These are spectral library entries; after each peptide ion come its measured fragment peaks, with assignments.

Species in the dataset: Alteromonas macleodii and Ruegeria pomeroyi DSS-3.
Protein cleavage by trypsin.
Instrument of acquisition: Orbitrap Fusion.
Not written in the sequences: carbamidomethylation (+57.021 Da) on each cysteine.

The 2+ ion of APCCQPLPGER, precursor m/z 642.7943
[668.371, 999] "y6"
[458.236, 602] "y4"
[956.461, 353] "y8"
[1116.492, 330] "y9"
[607.276, 239] "y10^2+"
[175.119, 218] "y1"
[329.127, 197] "b3"
[258.090, 194] "PC internal"
[441.208, 158] "y4-NH3"
[796.430, 151] "y7"
[809.403, 148]
[169.097, 134] "b2"
[212.103, 124]
[546.180, 117] "PCCQ internal"
[779.406, 97] "y7-NH3"
[230.096, 95] "PC-CO internal"
[418.121, 92] "PCC internal"
[946.449, 81]
[178.065, 79]
[637.318, 77]
[617.215, 75] "b5"
[506.181, 73]
[321.068, 73] "CC internal"
[571.324, 68] "y5"
[449.127, 67] "CCQ internal"
[615.318, 67]
[283.141, 59]
[289.095, 58] "CQ internal"
[272.171, 56]
[327.110, 51]
[287.099, 50]
[489.157, 49] "b4"
[152.056, 49]
[752.378, 46]
[939.429, 45] "y8-NH3"
[361.183, 45] "y3"
[1077.502, 45]
[187.144, 45]
[544.282, 44]
[158.092, 44] "y1-NH3"
[197.128, 43]
[311.117, 43] "b3-H2O"
[398.149, 42]
[473.247, 42]
[186.087, 42]
[435.147, 41]
[827.352, 41] "b7"
[778.417, 41] "y7-H2O"
[873.398, 41]
[201.069, 39]
[357.159, 38]
[247.074, 38]
[717.325, 37]
[284.124, 36] "PGE internal"
[1273.624, 35]
[669.815, 34]
[455.165, 34]
[169.133, 34]
[881.460, 34]
[358.118, 33]
[558.751, 33] "y9^2+"
[398.202, 32]
[634.296, 31]
[704.315, 31]
Assignment confidence: confident

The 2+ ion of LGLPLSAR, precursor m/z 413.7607
[543.324, 999] "y5"
[272.166, 362] "y5^2+"
[482.308, 314]
[333.188, 245] "y3"
[446.272, 236] "y4"
[175.119, 231] "y1"
[713.429, 190] "y7"
[183.149, 164] "LP-CO internal"
[613.348, 160]
[199.180, 154]
[714.411, 125]
[171.113, 121] "b2"
[458.308, 106]
[595.367, 92]
[211.144, 83] "LP internal"
[385.255, 77]
[187.144, 72]
[526.299, 71] "y5-NH3"
[448.733, 70]
[241.657, 64]
[825.420, 60]
[298.183, 60]
[197.128, 55]
[215.139, 51]
[158.092, 50] "y1-NH3"
[465.282, 47]
[227.175, 47]
[316.161, 45] "y3-NH3"
[387.271, 40]
[157.133, 39]
[710.393, 38]
[505.276, 37]
[656.408, 36] "y6"
[355.700, 32]
[525.315, 30] "y5-H2O"
[185.128, 27]
[246.156, 25] "y2"
[284.196, 24] "b3"
[368.228, 24]
[152.107, 21]
[405.207, 20]
[239.174, 19]
[159.076, 19] "SA internal"
[724.377, 19]
[422.278, 19]
[298.689, 18]
[253.093, 18]
[229.129, 18] "y2-NH3"
[439.156, 17]
[427.703, 15]
[429.246, 15] "y4-NH3"
[274.187, 15]
[169.133, 15]
[369.211, 15] "PLSA internal"
[552.242, 15]
[411.162, 14]
[351.202, 14]
[205.100, 13]
[368.119, 13]
[328.708, 13] "y6^2+"
[623.275, 13]
[209.104, 13]
[268.166, 12] "GLP internal"
[439.729, 12]
Assignment confidence: confident

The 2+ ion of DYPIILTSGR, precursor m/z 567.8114
[646.387, 999] "y6"
[183.149, 710] "PI-CO internal"
[251.102, 543] "a2"
[533.304, 535] "y5"
[211.144, 472] "PI internal"
[856.525, 424] "y8"
[420.220, 309] "y4"
[759.472, 275] "y7"
[324.228, 161] "PII internal"
[175.119, 129] "y1"
[428.766, 102] "y8^2+"
[279.097, 102] "b2"
[376.150, 98] "b3"
[319.172, 85] "y3"
[690.340, 78]
[761.373, 72]
[575.314, 70]
[726.364, 70]
[873.433, 67]
[187.144, 64] "LT-CO internal"
[389.250, 59]
[505.749, 51]
[158.092, 45] "y1-NH3"
[215.139, 42] "LT internal"
[197.129, 42] "LT-H2O internal"
[227.175, 42] "II internal"
[199.180, 42] "II-CO internal"
[828.407, 41]
[233.092, 40]
[302.144, 37] "y3-NH3"
[206.081, 34]
[403.193, 33] "y4-NH3"
[619.311, 32]
[191.081, 30]
[504.278, 30]
[656.359, 29]
[232.141, 28] "y2"
[628.379, 28] "y6-H2O"
[437.312, 27] "PIIL internal"
[515.297, 27] "y5-H2O"
[404.232, 26]
[516.280, 26] "y5-NH3"
[243.133, 26]
[188.071, 25]
[629.374, 24]
[159.092, 23]
[674.824, 23]
[583.794, 23]
[1010.490, 23]
[543.280, 22]
[489.226, 21]
[215.114, 21] "y2-NH3"
[669.347, 21]
[683.832, 19]
[201.123, 19]
[187.072, 18]
[604.304, 18]
[358.139, 18] "b3-H2O"
[159.076, 18]
[218.150, 18]
[272.173, 17]
[200.139, 17]
[169.133, 17]
[338.208, 17]
Assignment confidence: confident

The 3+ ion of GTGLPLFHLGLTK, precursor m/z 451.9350
[183.149, 999] "LP-CO internal"
[513.310, 729] "y9^2+"
[815.476, 716] "y7"
[198.087, 646] "b3-H2O"
[211.144, 620] "LP internal"
[531.349, 375] "y5"
[668.407, 366] "y6"
[418.266, 365] "y4"
[159.076, 349] "b2"
[248.160, 272] "y2"
[175.119, 258]
[928.562, 244] "y8"
[285.133, 203] "FH internal"
[283.175, 198]
[398.219, 191] "LFH internal"
[222.124, 190]
[342.541, 169]
[1025.619, 167] "y9"
[464.783, 153] "y8^2+"
[301.187, 151]
[568.328, 149]
[408.246, 147] "y7^2+"
[778.455, 136]
[171.113, 132] "GL internal"
[216.097, 120] "b3"
[251.150, 115] "HL internal"
[495.270, 113] "PLFH internal"
[665.378, 109] "PLFHLG internal"
[334.707, 106] "y6^2+"
[358.212, 106] "PLF internal"
[540.326, 104]
[608.358, 100] "PLFHL internal"
[230.150, 98] "y2-H2O"
[311.170, 95] "b4-H2O"
[467.275, 92]
[385.252, 89]
[159.091, 87]
[153.066, 75]
[227.139, 74]
[455.245, 48]
[245.095, 47]
[201.123, 46] "y4-NH3^2+"
[170.092, 45]
[421.256, 45] "HLGL internal"
[504.297, 45]
[750.460, 45]
[631.340, 44]
[257.139, 43] "FH-CO internal"
[233.164, 43]
[268.107, 42]
[446.269, 41]
[879.513, 40]
[403.226, 39]
[681.404, 39]
[361.243, 38] "y3"
[426.213, 35]
[650.397, 35] "y6-H2O"
[215.139, 35] "LT internal"
[199.181, 34]
[199.143, 33]
[272.162, 33] "TGL internal"
[157.133, 32]
[158.093, 32]
[408.741, 31]
Assignment confidence: confident